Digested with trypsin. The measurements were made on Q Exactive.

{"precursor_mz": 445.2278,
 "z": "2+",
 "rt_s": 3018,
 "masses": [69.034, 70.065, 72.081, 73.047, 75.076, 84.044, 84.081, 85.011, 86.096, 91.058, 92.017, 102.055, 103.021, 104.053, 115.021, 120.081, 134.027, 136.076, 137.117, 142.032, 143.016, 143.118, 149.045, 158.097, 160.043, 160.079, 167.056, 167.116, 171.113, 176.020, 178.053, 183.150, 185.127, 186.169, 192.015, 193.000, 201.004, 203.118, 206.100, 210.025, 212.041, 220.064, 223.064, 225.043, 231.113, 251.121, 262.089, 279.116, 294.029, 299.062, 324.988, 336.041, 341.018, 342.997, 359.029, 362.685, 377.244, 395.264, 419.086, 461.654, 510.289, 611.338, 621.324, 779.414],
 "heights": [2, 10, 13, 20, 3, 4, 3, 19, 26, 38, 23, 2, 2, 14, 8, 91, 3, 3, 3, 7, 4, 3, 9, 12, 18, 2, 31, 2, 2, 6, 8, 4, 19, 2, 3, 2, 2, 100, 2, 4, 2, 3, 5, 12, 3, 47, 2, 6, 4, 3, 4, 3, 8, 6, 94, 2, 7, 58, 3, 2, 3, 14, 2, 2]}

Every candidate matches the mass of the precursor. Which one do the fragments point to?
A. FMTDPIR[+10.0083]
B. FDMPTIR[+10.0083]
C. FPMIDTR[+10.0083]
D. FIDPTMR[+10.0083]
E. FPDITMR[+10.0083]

FMTDPIR[+10.0083], choice A. Matched b and y fragment ions: 5 for A, 1 for B, 1 for C, 1 for D and 1 for E.

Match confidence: 0.95
Ions assigned: 70.065 is imm(P), 86.096 is imm(L/I), 104.053 is imm(M), 120.081 is imm(F), 167.116 is y1-H2O, 185.127 is y1, 251.121 is a2, 279.116 is b2, 362.685 is y6-H2O^2, 395.264 is y3, 510.289 is y4, 611.338 is y5